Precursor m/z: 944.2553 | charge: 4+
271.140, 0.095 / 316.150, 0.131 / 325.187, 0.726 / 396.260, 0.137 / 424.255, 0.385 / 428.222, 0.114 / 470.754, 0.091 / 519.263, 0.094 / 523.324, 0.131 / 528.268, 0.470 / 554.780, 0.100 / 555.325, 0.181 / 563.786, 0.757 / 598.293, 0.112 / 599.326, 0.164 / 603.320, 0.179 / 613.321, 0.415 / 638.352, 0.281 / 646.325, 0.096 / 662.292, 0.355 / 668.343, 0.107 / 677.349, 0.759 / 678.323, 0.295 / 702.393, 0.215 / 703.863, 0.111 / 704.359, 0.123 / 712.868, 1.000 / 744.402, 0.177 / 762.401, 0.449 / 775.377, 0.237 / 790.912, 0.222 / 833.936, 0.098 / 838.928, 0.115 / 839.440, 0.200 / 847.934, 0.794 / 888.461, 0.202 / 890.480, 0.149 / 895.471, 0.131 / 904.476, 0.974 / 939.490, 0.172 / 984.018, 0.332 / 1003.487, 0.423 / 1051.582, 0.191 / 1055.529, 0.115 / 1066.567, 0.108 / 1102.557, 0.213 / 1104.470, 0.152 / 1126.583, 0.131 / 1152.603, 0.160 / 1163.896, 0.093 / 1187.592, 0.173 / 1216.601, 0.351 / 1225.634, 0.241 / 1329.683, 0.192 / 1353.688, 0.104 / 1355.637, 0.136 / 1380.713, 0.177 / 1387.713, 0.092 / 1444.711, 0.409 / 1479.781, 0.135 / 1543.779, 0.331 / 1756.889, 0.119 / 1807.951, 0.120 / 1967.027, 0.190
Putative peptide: ERGVIFHTDAVQAVGNIPINVVDLNVDLLSM[+15.9949]SGHK (prob. 0.90)
PTMs: oxidation on M31 | Precursor mass error: +9.3 ppm | Share of listed intensity explained: 86% | Bond coverage: 24 of 34 | Protein match: Cysteine desulfurase IscS (iscS, A3DDC6) | Species: Acetivibrio thermocellus | Precursor neutral mass: 3772.992 Da
Explained peaks:
ion	m/z
internal-VGN	271.14
internal-NIP	325.19
internal-PINV	424.26
y4	428.22
b8^2	470.75
b9-H2O^2	519.26
internal-PINVV	523.32
b9^2	528.27
b10-H2O^2	554.78
b5	555.33
b10^2	563.79
y6-CH4SO	598.29
b17^3	603.32
b11^2	613.32
internal-PINVVD	638.35
y6	662.29
b12-H2O^2	668.34
b12^2	677.35
b6	702.39
b13-H2O^2	703.86
b13-NH3^2	704.36
b13^2	712.87
b21^3	744.40
b14^2	762.40
y7	775.38
b15^2	790.91
b16-H2O^2	838.93
b16^2	847.93
y8	888.46
b17-H2O^2	895.47
b17^2	904.48
y9-CH4SO	939.49
y18^2	984.02
y9	1003.49
b9	1055.53
b20^2	1066.57
y10	1102.56
y11-CH4SO	1152.60
y11	1216.60
b11	1225.63
y12	1329.68
b12	1353.69
y13-CH4SO	1380.71
y13	1444.71
y14-CH4SO	1479.78
y14	1543.78
y16	1756.89
b17	1807.95
y18	1967.03

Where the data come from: Recorded for this sample: organism: SEM1b microbial consortium (Ruminiclostridium thermocellum, Coprothermobacter proteolyticus, Methanothermobacter thermautotrophicus and others); material: cells from culture; medium: spruce cellulose medium; time: 23 h. enzyme=trypsin. Measured on Q Exactive (HCD).